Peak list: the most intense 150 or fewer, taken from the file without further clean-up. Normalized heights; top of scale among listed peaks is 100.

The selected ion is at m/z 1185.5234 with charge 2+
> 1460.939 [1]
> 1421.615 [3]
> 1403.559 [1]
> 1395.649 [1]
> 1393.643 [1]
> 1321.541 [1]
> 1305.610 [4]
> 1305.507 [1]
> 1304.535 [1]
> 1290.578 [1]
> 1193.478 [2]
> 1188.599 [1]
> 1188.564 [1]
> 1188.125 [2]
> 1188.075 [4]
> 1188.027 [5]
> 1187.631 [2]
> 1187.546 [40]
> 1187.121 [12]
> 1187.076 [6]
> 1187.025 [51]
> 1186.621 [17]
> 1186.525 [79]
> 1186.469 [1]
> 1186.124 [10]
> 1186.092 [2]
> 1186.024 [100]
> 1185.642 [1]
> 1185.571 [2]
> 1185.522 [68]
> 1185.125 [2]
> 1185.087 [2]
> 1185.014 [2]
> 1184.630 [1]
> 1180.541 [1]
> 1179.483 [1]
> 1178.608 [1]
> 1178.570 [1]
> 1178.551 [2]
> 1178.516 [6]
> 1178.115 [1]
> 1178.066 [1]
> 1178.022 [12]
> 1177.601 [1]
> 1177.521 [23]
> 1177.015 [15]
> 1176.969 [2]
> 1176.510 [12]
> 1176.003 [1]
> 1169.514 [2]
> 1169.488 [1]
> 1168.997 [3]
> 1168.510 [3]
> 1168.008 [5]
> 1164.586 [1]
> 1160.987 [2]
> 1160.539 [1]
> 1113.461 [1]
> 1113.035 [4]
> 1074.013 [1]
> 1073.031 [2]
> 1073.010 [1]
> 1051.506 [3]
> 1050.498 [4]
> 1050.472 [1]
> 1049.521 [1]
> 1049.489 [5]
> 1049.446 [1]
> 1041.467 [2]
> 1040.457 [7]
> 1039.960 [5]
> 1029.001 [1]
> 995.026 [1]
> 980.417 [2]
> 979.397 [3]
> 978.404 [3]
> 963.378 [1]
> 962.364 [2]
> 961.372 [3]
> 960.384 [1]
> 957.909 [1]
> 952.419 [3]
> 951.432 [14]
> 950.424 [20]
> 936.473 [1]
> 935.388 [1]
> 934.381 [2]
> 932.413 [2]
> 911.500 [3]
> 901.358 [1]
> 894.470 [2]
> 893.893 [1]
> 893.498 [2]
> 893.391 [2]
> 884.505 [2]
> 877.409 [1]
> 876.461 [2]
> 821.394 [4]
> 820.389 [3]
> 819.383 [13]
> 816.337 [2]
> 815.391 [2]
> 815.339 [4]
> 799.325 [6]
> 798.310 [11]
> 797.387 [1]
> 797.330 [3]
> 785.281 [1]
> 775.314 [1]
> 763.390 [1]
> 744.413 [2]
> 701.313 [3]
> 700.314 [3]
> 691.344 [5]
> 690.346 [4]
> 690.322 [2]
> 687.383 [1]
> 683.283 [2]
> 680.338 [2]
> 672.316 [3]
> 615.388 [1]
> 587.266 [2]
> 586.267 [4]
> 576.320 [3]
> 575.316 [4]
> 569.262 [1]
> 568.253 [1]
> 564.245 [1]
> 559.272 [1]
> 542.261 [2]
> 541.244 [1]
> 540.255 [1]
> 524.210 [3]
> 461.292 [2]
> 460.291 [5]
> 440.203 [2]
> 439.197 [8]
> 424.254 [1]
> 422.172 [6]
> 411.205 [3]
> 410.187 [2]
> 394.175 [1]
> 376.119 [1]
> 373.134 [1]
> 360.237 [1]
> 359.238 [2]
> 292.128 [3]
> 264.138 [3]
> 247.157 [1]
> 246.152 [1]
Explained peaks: 246.152 is y2 +AR, 359.238 is y3 +L, 460.291 is y4 +T, 575.316 is y5 +D, 690.346 is y6 +D, 819.383 is y7 +E, 950.424 is y8 +M, 1049.489 is y9 +V, 1305.610 is y11 +QQ, 1039.960 is y17(2+), 292.128 is b2 +QY, 439.197 is b3 +F, 586.267 is b4 +F, 700.314 is b5 +N, 815.339 is b6 +D, 978.404 is b7 +Y, 1193.478 is b9 +SQ, 1321.541 is b10 +Q, 932.413 is y8-H2O, 1160.539 is y10-NH3, 957.909 is y16-NH3(2+), 422.172 is b3-NH3, 568.253 is b4-H2O, 683.283 is b5-NH3, 797.330 is b6-H2O, 798.310 is b6-NH3, 960.384 is b7-H2O, 961.372 is b7-NH3, 1304.535 is b10-NH3, 264.138 is a2, 411.205 is a3, 672.316 is a5, 1176.510 is precursor-H2O(2+), 1185.522 is precursor(2+), 376.119 is internal MED, 524.210 is internal FFND, 440.203 is b3+i, 461.292 is y4+i, 576.320 is y5+i, 587.266 is b4+i, 816.337 is b6+i, 820.389 is y7+i, 951.432 is y8+i, 1040.457 is y17(2+)+i, 1050.498 is y9+i, 1051.506 is y9+2i, 1177.015 is precursor-H2O(2+)+i, 1177.521 is precursor-H2O(2+)+2i, 1178.022 is precursor-H2O(2+)+3i, 1186.024 is precursor(2+)+i
Candidates, best first: {"QYFFNDYSQQVMEDDTLAR": "high"}
Matched intensity: 51%
Cleavages seen: 16 of 18
Precursor neutral mass: 2369.032 Da
Stretches of unproven order: Q1-Y2, A18-R19

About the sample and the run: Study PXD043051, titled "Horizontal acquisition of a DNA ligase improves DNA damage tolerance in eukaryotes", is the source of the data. The sample comes from Adineta vaga. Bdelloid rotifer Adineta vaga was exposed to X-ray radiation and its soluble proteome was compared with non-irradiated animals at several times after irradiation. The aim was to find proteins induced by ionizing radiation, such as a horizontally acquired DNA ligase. Experimental condition: material: whole animal soluble protein extract. The sample was digested using trypsin. The instrument used was timsTOF Pro.